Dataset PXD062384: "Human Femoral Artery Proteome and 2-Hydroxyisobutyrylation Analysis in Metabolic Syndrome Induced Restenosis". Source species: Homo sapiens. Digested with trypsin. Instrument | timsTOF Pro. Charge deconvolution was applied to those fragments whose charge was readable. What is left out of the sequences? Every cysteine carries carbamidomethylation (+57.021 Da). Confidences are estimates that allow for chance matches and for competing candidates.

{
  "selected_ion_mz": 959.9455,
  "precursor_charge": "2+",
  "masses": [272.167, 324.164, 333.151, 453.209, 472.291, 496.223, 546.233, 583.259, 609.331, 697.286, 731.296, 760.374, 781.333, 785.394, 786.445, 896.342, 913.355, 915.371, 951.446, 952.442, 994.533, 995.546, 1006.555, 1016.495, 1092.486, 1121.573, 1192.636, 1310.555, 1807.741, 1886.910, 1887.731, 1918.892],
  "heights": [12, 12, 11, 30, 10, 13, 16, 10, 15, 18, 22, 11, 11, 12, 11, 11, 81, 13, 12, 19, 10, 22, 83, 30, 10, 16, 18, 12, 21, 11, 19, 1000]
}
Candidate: SHVEEDTDPNSVHSIPR
Estimated probability: 0.99
Precursor mass error: -2.7 ppm; From protein: Fibulin-2 (FBLN2, P98095); Protein's organism: Homo sapiens; Specificity: one end was not made by the enzyme
Ion assignments:
y2 272.17
y4 472.29
y9 1006.56
y10 1121.57
b3 324.16
b4 453.21
b6 697.29
b8 913.36
b12 1310.56
parent-NH3^2 951.45
parent 1918.89